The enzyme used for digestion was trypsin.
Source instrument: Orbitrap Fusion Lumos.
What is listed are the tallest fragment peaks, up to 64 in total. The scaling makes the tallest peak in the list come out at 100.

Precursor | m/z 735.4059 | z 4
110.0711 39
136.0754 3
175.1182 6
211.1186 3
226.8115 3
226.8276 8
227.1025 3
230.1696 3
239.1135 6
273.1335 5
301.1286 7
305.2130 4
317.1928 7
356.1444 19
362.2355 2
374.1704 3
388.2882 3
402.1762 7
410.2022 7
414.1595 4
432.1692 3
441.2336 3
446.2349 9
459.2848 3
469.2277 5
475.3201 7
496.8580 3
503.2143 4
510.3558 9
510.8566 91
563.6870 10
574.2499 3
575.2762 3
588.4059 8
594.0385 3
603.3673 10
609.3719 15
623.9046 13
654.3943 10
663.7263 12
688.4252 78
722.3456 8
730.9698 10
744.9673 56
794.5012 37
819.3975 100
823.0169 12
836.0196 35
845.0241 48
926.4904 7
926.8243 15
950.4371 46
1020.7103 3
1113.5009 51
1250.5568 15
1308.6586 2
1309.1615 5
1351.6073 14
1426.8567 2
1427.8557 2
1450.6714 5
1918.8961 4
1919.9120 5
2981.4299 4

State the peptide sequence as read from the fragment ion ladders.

Precursor at m/z 735.4059 and 4+, hence neutral mass 2937.594 Da.

Stepping through the y ions from the C-terminus, beginning from water plus a proton (19.018):
y1 175.1182: +156.1004 = R
y3 317.1928: +142.0746 = a gap consistent with A + A
y4 446.2349: +129.0421 = E
y5 575.2762: +129.0413 = E
y6 722.3456: +147.0694 = F
y7 819.3975: +97.0519 = P
y8 950.4371: +131.0396 = M
y9 1113.5009: +163.0638 = Y
y10 1250.5568: +137.0559 = H
y11 1351.6073: +101.0505 = T
y12 1450.6714: +99.0641 = V
y 1918.8961: +468.2247 = unidentified residues
Last y ion to whole peptide (MH+): 1019.71 = unidentified residues

b fragments, read from the N-terminus, starting with one proton (1.007):
b1 362.2355: +361.2282 = G with the terminal +304.21
b2 475.3201: +113.0846 = L/I
b3 588.4059: +113.0858 = L/I
b4 1020.7103: +432.3044 = K(+304.21)

Putting the steps together: [TMTpro]-GLLK[TMTpro]<468.2247>VTHYMPFEE<142.0746>R. This is not a full sequence. Read L as L or I.

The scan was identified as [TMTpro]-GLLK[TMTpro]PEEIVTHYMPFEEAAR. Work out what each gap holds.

468.2247: PEEI, 468.222 by calculation
142.0746: AA, 142.074 by calculation
The whole peptide comes to 2937.592 Da, against 2937.594 measured.

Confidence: confident
Fragment ions:
* 819.3975 = y7
* 510.8566 = b4²⁺
* 688.4252 = b7²⁺
* 744.9673 = b8²⁺
* 1113.5009 = y9
* 845.0241 = b10²⁺
* 950.4371 = y8
* 110.0711 = Imm-H
* 794.5012 = b9²⁺
* 836.0196 = b10-H2O²⁺
* 356.1444 = internal PEE
* 609.3719 = b11³⁺
* 1250.5568 = y10
* 1351.6073 = y11
* 623.9046 = b6²⁺
* 663.7263 = b12³⁺
* 446.2349 = y4
* 722.3456 = y6
* 588.4059 = b3
* 317.1928 = y3
* 475.3201 = b2
* 410.2022 = y7²⁺
* 402.1762 = internal THY
* 301.1286 = internal HY
* 239.1135 = internal TH
* 175.1182 = y1
* 1919.9120 = y16+i
* 469.2277 = internal PEEI
* 1450.6714 = y12
* 273.1335 = internal HY-CO
* 503.2143 = internal PFEE
* 1918.8961 = y16
* 305.2130 = cleaved tag
* 227.1025 = internal PE
* 374.1704 = internal PFE
* 574.2499 = internal PFEEA
* 575.2762 = y5
* 211.1186 = internal TH-CO
* 1020.7103 = b4
* 136.0754 = Imm-Y
* 432.1692 = internal HYM
* 362.2355 = b1